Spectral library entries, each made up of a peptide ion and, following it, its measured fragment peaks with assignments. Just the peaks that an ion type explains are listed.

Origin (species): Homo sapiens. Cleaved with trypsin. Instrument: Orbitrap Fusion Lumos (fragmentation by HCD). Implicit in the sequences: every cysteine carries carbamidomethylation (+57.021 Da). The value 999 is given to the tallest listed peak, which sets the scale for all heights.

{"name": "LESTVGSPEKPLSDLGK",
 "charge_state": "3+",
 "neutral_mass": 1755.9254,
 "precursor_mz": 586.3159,
 "MZ": [147.113, 189.087, 204.134, 215.139, 243.134, 317.218, 355.197, 542.306, 614.333, 614.835, 663.867, 664.368, 714.391, 714.891, 729.413, 757.906, 758.408, 813.423, 813.924, 822.425, 822.929, 1083.601, 1084.604, 1227.655, 1228.656],
 "intensity": [118, 72, 113, 614, 560, 175, 81, 141, 197, 206, 137, 179, 77, 128, 261, 563, 999, 79, 105, 183, 288, 218, 239, 140, 155],
 "label": ["y1", "int. ST", "y2", "a2", "b2", "y3", "int. PEK", "y10(2+)", "y12(2+)", "y12(2+) 13C", "y13(2+)", "y13(2+) 13C", "y14(2+)", "y14(2+) 13C", "y7", "y15(2+)", "y15(2+) 13C", "y16-H2O(2+)", "y16-H2O(2+) 13C", "y16(2+)", "y16(2+) 13C", "y10", "y10 13C", "y12", "y12 13C"]}
Chance of being right: 99%

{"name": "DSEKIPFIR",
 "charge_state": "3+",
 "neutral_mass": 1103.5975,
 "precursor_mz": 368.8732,
 "MZ": [120.081, 158.092, 175.071, 175.119, 185.056, 203.066, 217.133, 240.134, 245.128, 258.145, 266.666, 271.176, 288.203, 314.098, 332.108, 353.218, 371.229, 418.245, 435.271, 442.193, 458.261, 460.203, 515.298, 532.324, 555.277, 573.287, 645.408, 773.502],
 "intensity": [90, 26, 129, 218, 28, 41, 68, 199, 71, 31, 176, 70, 258, 67, 25, 32, 43, 39, 464, 31, 42, 47, 71, 999, 74, 133, 119, 35],
 "label": ["Imm-F", "y1-NH3", "a2", "y1", "b2-H2O", "b2", "int. PF-CO", "int. EK-H2O", "int. PF", "int. EK", "y4(2+)", "y2-NH3", "y2", "b3-H2O", "b3", "int. EKI-H2O", "int. EKI", "y3-NH3", "y3", "b4-H2O", "int. SEKI", "b4", "y4-NH3", "y4", "b5-H2O", "b5", "y5", "y6"]}
Chance of being right: 99%